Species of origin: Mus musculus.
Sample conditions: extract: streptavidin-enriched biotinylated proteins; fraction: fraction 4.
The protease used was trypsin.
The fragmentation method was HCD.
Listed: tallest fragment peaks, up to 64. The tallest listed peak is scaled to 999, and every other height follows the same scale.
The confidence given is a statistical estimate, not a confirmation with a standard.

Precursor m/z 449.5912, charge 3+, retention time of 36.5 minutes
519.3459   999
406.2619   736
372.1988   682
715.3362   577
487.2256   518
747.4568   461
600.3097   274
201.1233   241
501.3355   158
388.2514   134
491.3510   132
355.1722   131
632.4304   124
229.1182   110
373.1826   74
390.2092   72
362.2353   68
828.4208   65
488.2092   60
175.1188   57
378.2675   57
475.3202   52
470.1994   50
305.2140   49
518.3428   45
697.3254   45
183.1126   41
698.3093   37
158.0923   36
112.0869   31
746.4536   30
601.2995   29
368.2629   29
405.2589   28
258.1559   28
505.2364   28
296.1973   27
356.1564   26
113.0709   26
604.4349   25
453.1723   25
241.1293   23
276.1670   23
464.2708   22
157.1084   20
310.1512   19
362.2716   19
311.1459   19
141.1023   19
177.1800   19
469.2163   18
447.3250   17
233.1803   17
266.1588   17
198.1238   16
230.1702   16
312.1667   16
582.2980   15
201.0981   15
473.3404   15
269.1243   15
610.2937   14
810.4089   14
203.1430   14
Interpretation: unknown
Neutral mass: 1345.752 Da